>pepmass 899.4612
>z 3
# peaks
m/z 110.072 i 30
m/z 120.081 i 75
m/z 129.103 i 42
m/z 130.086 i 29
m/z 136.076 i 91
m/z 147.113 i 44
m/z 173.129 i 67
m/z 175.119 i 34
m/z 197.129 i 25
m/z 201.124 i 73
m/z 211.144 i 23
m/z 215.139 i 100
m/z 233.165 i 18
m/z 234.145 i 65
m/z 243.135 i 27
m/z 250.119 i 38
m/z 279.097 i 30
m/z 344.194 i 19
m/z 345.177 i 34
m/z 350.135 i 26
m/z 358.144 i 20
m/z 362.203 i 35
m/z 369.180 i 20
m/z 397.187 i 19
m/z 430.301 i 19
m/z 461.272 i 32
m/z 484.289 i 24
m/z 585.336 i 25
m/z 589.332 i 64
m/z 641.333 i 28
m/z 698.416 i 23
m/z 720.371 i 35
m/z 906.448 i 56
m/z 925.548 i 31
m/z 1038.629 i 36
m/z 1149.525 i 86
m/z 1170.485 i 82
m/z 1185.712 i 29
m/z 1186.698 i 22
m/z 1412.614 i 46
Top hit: ELPDRNPETC[+57.0215]AEVFLNLLTHISK
Confidence: strong, 90%
Other candidates: none
PTMs: carbamidomethylation on C10; Molecular formula: C118H190N32O38S; Calculated monoisotopic mass: 2695.3640 Da; Error: -0.8 ppm; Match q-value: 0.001; Neutral mass: 2695.362 Da; Order taken from the database: E1-L2, P3-E12, V13-F14, N16-L17, H20-I21
Fragment annotation: 147.11 (y1), 234.15 (y2), 484.29 (y4), 585.34 (y5), 698.42 (y6), 925.55 (y8), 1038.63 (y9), 243.14 (b2), 1412.61 (b12), 129.10 (y1-H2O), 130.09 (y1-NH3), 215.14 (a2), 110.07 (immonium H), 120.08 (immonium F)

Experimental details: The study covers Spodoptera frugiperda and Trichoplusia ni. Conditions of this sample: strain: Sf21; material: cells; extract: tryptic peptides, high pH reversed-phase prefractionated; method: MaxQuant Andromeda peak list, HCD FTMS. The digest was prepared with trypsin. Processing: isotope clusters collapsed and converted to charge 1; other peaks left as measured.